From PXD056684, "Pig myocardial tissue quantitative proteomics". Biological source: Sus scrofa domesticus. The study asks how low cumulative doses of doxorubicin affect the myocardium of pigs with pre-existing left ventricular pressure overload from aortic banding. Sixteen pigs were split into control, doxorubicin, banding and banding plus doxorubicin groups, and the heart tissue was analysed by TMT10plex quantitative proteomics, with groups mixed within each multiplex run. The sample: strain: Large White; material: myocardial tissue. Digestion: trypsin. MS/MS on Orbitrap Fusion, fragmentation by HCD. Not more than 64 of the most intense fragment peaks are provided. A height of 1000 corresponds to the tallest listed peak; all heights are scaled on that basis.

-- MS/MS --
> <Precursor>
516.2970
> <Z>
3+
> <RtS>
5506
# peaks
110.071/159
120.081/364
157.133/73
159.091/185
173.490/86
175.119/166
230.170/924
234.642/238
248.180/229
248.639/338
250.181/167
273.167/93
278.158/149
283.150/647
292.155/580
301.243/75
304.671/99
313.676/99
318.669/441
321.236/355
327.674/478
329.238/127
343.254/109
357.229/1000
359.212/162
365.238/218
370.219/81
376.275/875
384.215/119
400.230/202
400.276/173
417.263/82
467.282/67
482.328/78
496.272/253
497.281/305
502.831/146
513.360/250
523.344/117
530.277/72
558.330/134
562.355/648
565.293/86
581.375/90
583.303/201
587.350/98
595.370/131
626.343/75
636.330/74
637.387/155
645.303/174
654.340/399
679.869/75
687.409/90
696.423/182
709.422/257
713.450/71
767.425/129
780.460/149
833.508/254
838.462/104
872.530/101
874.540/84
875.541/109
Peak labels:
imm(H): 110.071
imm(F): 120.081
imm(W): 159.091
cleaved tag: 230.170
b_2 2+: 248.639
y_2-NH3 2+: 273.167
b_3-H2O 2+: 283.150
b_3 2+: 292.155
b_4-H2O 2+: 318.669
b_4 2+: 327.674
b_1: 359.212
y_1: 376.275
b_5 2+: 384.215
b_2: 496.272
y_2: 562.355
b_3-H2O: 565.293
b_3: 583.303
a_4: 626.343
b_4-H2O: 636.330
b_4: 654.340
y_3: 709.422
b_5: 767.425
y_4: 780.460
b_6: 838.462
Sequence: (+229.16)-EHSALAFWK(+229.16), 0.99
Molecular formula: C68[13C]8H113N15[15N]2O17
Calculated monoisotopic mass: 1545.8709 Da
Intensity explained: 54%
Bonds covered: 8 of 8
Order not shown by the fragments: none